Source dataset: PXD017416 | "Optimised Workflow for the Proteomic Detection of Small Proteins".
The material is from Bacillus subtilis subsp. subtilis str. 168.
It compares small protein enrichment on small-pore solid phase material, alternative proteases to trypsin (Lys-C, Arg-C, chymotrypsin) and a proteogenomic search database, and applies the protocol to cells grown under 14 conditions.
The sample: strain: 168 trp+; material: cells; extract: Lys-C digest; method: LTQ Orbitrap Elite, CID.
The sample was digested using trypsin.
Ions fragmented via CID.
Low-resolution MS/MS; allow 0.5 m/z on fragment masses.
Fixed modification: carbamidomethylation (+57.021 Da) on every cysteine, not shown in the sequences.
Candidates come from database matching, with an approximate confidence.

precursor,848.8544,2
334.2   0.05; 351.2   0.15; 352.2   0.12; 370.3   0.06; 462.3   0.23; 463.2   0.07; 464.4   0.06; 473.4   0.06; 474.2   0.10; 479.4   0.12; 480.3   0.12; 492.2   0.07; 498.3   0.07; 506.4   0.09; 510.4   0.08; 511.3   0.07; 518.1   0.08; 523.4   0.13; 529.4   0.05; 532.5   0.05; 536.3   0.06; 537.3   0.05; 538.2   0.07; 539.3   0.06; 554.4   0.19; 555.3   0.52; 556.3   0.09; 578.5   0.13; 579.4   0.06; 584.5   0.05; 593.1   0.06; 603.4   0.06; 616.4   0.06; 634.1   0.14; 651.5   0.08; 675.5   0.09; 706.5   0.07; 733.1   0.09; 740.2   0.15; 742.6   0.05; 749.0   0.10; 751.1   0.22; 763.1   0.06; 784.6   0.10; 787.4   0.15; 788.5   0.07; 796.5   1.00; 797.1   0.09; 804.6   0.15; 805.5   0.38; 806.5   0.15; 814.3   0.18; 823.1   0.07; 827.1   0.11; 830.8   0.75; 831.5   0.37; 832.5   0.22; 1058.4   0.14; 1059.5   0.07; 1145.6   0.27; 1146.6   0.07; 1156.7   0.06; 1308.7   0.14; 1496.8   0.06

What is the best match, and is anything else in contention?
SLSTYSDEYQSCEK (0.99)

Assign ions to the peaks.
506.4 [y4-NH3]; 523.4 [y4]; 651.5 [y5]; 749.0 [y12^2+]; 796.5 [y6-H2O or y13-H2O^2+]; 805.5 [y13^2+]; 814.3 [y6]; 1058.4 [y8]; 1059.5 [y8 iso1]; 1145.6 [y9]; 1156.7 [b10-H2O]; 1308.7 [y10]; 1496.8 [y12]

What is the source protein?
ClpXP adapter protein SpxH (spxH, O31606), residues 286 to 299.

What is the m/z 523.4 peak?
m/z 523.4 is labelled y4, which refers to the last 4 residues (SCEK), charge 1+.

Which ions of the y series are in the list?
y4, y5, y6, y8, y9, y10, y12 and y13.

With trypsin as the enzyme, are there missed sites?
Count: 0.